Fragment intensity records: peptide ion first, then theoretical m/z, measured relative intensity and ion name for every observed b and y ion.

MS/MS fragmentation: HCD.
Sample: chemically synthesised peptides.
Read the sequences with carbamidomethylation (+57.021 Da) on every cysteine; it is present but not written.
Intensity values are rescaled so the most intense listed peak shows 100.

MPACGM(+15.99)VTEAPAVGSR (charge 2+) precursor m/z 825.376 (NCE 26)
(175.1190,4) y1+
(229.1005,9) b2+
(262.1510,3) y2+
(300.1376,24) b3+
(319.1725,36) y3+
(418.2408,8) y4+
(460.1683,21) b4+
(489.2780,5) y5+
(517.1898,8) b5+
(586.3307,65) y6+
(657.3679,44) y7+
(664.2252,14) b6+
(675.8107,12) y13++
(711.3292,13) y14++
(759.8556,100) y15++
(763.2936,28) b7+
(786.4105,26) y8+
(864.3412,8) b8+
(887.4581,74) y9+
(986.5266,33) y10+
(993.3839,14) b9+
(1064.4209,24) b10+
(1133.5619,11) y11+
(1190.5834,33) y12+
(1232.5109,2) b12+
(1331.5792,10) b13+
(1350.6140,18) y13+
(1421.6511,14) y14+

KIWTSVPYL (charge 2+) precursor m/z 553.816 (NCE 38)
(132.1019,52) y1+
(242.1863,6) b2+
(295.1652,68) y2+
(392.2180,65) y3+
(428.2656,8) b3+
(616.3453,20) b5+
(715.4138,100) b6+

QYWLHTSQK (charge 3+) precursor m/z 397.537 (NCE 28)
(147.1128,80) y1+
(275.1714,12) y2+
(300.6586,75) y5++
(357.2007,72) y6++
(362.2034,41) y3+
(450.2403,68) y7++
(463.2511,92) y4+
(522.7485,15) b8++
(531.7720,10) y8++
(600.3100,100) y5+
(713.3940,44) y6+
(899.4734,9) y7+

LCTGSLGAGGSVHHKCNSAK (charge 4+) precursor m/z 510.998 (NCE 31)
(147.1128,8) y1+
(274.1220,8) b2+
(389.8611,2) y10+++
(408.8683,2) y11+++
(427.8754,8) y12+++
(451.5544,11) y13+++
(470.5616,6) y14+++
(491.2378,8) y8++
(519.2231,19) b5+
(579.2555,5) y5+
(584.2880,8) y10++
(589.9567,3) y18+++
(612.7988,17) y11++
(632.3073,12) b6+
(641.3094,100) y12++
(643.3002,4) y19+++
(676.8281,24) y13++
(689.3287,11) b7+
(705.3387,64) y14++
(707.3505,5) y6+
(805.3968,6) y16++
(844.4094,7) y7+
(981.4683,3) y8+

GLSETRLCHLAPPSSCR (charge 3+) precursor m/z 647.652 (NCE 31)
(171.1128,4) b2+
(175.1190,1) y1+
(303.6368,5) y5++
(352.1632,54) y6++
(387.6818,1) y7++
(422.1816,1) y3+
(509.2137,2) y4+
(527.7585,54) b9++
(584.3006,40) b10++
(606.2664,24) y5+
(619.8192,40) b11++
(668.3455,1) b12++
(703.3192,100) y6+
(774.3563,43) y7+
(777.8850,4) y13++
(842.4063,3) y14++
(885.9224,27) y15++
(887.4404,10) y8+
(917.4509,19) b8+
(1024.4993,1) y9+
(1054.5099,17) b9+
(1167.5939,3) b10+
(1238.6310,17) b11+

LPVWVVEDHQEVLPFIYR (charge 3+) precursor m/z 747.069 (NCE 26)
(175.1190,6) y1+
(211.1441,40) b2+
(310.2125,20) b3+
(338.1823,5) y2+
(348.1974,14) y5++
(496.2918,11) b4+
(538.2822,6) b9++
(595.3602,10) b5+
(602.3115,15) b10++
(651.3537,10) y10++
(666.8328,31) b11++
(695.3875,59) y5+
(708.8671,8) y11++
(716.3670,22) b12++
(772.9090,8) b13++
(773.3884,19) y12++
(808.4716,20) y6+
(822.9227,39) y13++
(872.4568,49) y14++
(907.5400,14) y7+
(965.4965,100) y15++
(1015.0307,57) y16++
(1036.5826,16) y8+
(1063.5571,18) y17++
(1075.5571,5) b9+
(1164.6411,13) y9+
(1544.8108,4) b13+

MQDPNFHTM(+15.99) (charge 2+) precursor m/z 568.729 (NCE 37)
(166.0532,100) y1+
(260.1064,15) b2+
(267.1009,11) y2+
(375.1333,7) b3+
(381.6656,5) y6++
(404.1598,24) y3+
(551.2283,7) y4+
(665.2712,7) y5+
(762.3239,32) y6+
(877.3509,7) y7+

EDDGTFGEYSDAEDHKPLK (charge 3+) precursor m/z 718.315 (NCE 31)
(147.1128,24) y1+
(245.0768,16) b2+
(260.1969,9) y2+
(311.7054,6) y5++
(357.2496,100) y3+
(360.1038,4) b3+
(369.2189,2) y6++
(417.1252,3) b4+
(433.7402,2) y7++
(469.2587,13) y8++
(485.3446,22) y4+
(518.1729,7) b5+
(526.7722,7) y9++
(570.2882,24) y10++
(622.4035,38) y5+
(651.8199,51) y11++
(716.3412,13) y12++
(737.4304,16) y6+
(744.8519,97) y13++
(818.3861,61) y14++
(866.4730,14) y7+
(868.9099,11) y15++
(897.4207,11) y16++
(937.5101,21) y8+
(947.3741,7) b17++
(954.9341,7) y17++
(1012.4476,2) y18++
(1014.3687,3) b9+
(1052.5371,19) y9+
(1139.5691,32) y10+
(1302.6324,15) y11+
(1431.6750,3) y12+
(1488.6965,6) y13+
(1635.7649,1) y14+